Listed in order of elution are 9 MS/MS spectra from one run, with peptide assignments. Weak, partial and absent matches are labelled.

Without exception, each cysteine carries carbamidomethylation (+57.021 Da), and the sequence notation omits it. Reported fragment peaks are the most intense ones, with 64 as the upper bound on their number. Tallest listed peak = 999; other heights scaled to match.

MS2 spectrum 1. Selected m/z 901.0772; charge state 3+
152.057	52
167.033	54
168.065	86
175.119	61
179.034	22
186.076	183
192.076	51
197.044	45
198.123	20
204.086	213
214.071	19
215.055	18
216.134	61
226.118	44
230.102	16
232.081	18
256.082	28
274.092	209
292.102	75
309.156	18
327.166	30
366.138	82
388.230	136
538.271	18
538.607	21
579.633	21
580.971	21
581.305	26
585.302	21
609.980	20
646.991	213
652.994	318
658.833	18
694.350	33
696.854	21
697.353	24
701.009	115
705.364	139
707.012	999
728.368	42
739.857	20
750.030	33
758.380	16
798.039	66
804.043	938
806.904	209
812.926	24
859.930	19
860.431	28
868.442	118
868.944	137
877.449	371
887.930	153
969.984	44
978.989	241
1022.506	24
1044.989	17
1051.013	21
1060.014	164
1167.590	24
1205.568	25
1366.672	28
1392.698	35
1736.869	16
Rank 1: none found

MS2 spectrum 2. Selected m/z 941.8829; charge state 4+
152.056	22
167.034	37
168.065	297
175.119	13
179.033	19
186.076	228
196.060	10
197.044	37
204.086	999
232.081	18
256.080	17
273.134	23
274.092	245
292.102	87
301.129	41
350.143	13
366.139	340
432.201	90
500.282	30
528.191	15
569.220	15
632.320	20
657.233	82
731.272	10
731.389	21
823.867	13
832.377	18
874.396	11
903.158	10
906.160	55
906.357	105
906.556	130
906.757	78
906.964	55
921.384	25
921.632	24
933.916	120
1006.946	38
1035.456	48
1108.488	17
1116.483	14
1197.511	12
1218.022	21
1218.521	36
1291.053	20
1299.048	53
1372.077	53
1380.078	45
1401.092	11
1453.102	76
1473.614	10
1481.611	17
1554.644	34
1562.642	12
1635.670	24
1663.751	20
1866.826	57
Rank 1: HYTN[Glycan:HexNAc5Hex4Fuc1NeuAc1]SSQDVTVPCR, 0.90
Fragment matches:
204.086: HexNAc oxonium
366.139: HexHexNAc oxonium
168.065: HexNAc-2H2O oxonium
274.092: NeuAc-H2O oxonium
186.076: HexNAc-H2O oxonium
933.916: Y1^2
432.201: y3
292.102: NeuAc oxonium
657.233: HexHexNAcNeuAc oxonium
1866.826: Y1
1035.456: Y2^2
301.129: b2
1006.946: Y1+Fuc^2
273.134: a2
731.389: y6
1663.751: Y0
632.320: y5
832.377: Y0^2
1108.488: Y2+Fuc^2
528.191: Hex2HexNAc oxonium
1116.483: Y3^2
175.119: y1
1197.511: Y4^2

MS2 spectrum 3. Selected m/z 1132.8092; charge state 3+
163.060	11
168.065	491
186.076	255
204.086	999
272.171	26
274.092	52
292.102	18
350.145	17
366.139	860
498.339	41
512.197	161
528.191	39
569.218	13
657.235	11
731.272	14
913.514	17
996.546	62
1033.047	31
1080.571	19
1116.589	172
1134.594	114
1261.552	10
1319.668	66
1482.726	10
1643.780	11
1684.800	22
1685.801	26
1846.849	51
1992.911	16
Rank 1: NVSDIIPR with an N-glycan of about 2483 Da, composition not settled, 0.90
Fragment matches:
204.086: HexNAc oxonium
366.139: HexHexNAc oxonium
168.065: HexNAc-2H2O oxonium
186.076: HexNAc-H2O oxonium
1116.589: Y1
512.197: HexHexNAcFuc oxonium
1319.668: Y2
498.339: y4
528.191: Hex2HexNAc oxonium
272.171: y2
913.514: Y0
1643.780: Y4

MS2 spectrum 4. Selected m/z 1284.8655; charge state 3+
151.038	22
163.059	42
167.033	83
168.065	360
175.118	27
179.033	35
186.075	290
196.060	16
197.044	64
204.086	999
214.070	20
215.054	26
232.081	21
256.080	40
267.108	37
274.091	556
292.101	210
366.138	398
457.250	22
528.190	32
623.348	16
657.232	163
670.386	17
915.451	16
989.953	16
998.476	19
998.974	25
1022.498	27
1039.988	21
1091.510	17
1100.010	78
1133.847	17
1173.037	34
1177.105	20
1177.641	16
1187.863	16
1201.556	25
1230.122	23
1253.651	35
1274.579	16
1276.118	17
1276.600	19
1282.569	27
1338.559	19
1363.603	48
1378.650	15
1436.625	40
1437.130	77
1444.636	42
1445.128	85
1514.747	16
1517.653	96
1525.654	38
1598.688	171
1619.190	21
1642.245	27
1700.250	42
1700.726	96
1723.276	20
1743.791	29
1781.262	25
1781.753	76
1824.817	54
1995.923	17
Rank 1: HEN[Glycan:HexNAc3Hex5Fuc1NeuAc1]TSSSPIQYEFSLTR, 0.90
Fragment matches:
204.086: HexNAc oxonium
274.091: NeuAc-H2O oxonium
366.138: HexHexNAc oxonium
168.065: HexNAc-2H2O oxonium
186.075: HexNAc-H2O oxonium
292.101: NeuAc oxonium
657.232: HexHexNAcNeuAc oxonium
1445.128: Y5^2+i
1100.010: Y1^2
1363.603: Y4^2
1444.636: Y5^2
267.108: b2
1253.651: y10
1173.037: Y1+Fuc^2
528.190: Hex2HexNAc oxonium
1282.569: Y3^2
175.118: y1
998.974: Y0^2+i
1201.556: Y2^2
998.476: Y0^2
1995.923: Y0
623.348: y5
915.451: y7
1514.747: y13
1274.579: Y2+Fuc^2

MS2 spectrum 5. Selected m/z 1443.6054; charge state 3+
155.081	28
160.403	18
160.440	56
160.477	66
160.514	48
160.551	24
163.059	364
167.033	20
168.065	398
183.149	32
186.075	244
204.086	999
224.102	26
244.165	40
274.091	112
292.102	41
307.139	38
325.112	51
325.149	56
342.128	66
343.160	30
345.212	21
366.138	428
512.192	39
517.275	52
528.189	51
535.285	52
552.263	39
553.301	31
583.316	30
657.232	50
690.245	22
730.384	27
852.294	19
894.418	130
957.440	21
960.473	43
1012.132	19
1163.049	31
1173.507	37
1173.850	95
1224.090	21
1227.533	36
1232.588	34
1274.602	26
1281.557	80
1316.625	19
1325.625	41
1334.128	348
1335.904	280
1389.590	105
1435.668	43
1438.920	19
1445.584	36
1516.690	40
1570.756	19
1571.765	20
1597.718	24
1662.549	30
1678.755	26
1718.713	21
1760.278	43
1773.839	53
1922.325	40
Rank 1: GPSTPLPEDPNWNVTEFHTTPK with an N-glycan of about 1865 Da, composition not settled, 0.90
Fragment matches:
204.086: HexNAc oxonium
366.138: HexHexNAc oxonium
168.065: HexNAc-2H2O oxonium
1334.128: Y1^2
186.075: HexNAc-H2O oxonium
894.418: b9
342.128: int. PED
325.149: b4-H2O
535.285: b6-H2O
528.189: Hex2HexNAc oxonium
1435.668: Y2^2
960.473: y8
244.165: y2
1516.690: Y3^2
552.263: int. PLPED
1232.588: Y0^2
553.301: b6
343.160: b4
583.316: y5
155.081: b2
730.384: y6
1678.755: Y5^2
224.102: b3-H2O
1597.718: Y4^2
345.212: y3
957.440: Y2^3
1571.765: y13+i
1570.756: y13

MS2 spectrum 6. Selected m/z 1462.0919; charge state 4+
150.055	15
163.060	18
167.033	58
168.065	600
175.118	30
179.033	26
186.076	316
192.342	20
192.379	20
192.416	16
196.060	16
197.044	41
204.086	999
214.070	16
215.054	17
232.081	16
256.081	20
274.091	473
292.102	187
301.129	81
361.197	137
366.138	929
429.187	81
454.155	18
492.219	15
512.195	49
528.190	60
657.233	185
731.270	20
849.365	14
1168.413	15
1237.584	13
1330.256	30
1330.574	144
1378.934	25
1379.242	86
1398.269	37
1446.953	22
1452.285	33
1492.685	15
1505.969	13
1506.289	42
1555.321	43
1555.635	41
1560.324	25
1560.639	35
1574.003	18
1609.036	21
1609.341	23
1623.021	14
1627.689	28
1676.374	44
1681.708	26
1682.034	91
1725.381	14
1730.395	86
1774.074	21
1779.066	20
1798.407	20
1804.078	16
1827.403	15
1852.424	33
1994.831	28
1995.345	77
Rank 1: unidentified

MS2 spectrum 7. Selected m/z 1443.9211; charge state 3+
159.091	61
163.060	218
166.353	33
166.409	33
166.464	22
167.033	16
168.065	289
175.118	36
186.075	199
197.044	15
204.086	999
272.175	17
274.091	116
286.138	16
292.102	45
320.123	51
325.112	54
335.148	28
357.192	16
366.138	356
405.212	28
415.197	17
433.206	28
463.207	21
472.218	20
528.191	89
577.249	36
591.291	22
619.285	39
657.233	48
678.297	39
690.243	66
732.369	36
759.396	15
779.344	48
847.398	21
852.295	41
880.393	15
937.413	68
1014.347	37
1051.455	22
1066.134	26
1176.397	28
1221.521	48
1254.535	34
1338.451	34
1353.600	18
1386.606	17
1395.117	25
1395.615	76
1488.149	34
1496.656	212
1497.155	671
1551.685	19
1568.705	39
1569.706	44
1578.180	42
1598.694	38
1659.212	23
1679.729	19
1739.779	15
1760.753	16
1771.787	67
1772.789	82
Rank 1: FDGLWIDMNEPSSFVNGTTTNQCR, glycosylated (about 1541 Da of glycan, composition uncertain), 0.90
Fragment matches:
204.086: HexNAc oxonium
1497.155: Y1^2+i
366.138: HexHexNAc oxonium
168.065: HexNAc-2H2O oxonium
1496.656: Y1^2
186.075: HexNAc-H2O oxonium
528.191: Hex2HexNAc oxonium
1395.615: Y0^2+i
937.413: y8
159.091: imm W
320.123: b3
1221.521: b10
779.344: y6
1569.706: y14+i
619.285: b5
678.297: y5
1568.705: y14
732.369: b6
175.118: y1
577.249: y4
335.148: y2
405.212: a4
433.206: b4
1395.117: Y0^2
1051.455: y9
591.291: a5
463.207: y3
847.398: b7
472.218: int. DGLW
1679.729: y15-H2O
1551.685: y14-NH3
415.197: b4-H2O
357.192: int. GLW
286.138: int. DGL
880.393: y7

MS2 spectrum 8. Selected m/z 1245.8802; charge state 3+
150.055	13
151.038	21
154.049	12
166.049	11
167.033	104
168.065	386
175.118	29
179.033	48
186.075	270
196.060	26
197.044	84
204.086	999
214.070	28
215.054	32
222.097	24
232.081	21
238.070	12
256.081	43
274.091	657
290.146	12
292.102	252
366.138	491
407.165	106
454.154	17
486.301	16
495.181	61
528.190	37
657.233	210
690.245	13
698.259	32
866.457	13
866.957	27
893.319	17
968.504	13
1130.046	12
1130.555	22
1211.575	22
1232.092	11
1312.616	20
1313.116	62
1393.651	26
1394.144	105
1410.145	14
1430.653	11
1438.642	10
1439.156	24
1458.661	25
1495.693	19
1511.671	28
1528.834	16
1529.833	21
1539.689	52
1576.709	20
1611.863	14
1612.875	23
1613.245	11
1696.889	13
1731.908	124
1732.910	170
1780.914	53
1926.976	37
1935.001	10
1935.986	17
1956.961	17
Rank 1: not identified

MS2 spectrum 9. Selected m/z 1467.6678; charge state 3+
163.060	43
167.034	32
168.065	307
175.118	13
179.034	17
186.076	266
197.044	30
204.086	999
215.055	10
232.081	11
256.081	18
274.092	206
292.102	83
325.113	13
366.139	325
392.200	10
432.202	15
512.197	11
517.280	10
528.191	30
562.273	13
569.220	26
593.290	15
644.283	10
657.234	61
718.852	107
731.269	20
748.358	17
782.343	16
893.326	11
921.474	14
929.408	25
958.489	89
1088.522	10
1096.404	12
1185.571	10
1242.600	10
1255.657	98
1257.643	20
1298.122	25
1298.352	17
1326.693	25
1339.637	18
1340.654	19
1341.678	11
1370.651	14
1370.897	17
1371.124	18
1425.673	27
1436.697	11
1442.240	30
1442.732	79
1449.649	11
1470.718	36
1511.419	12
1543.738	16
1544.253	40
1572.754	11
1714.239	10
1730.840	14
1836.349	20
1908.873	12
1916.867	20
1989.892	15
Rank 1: no reliable match

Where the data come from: Proteins digested either in solution (ISD) or by protein aggregation capture (PAC); optional plasma pretreatments coded SMSC and RPR; LC-MS/MS proteomics. Protease: trypsin. The technique used to fragment the peptides was HCD.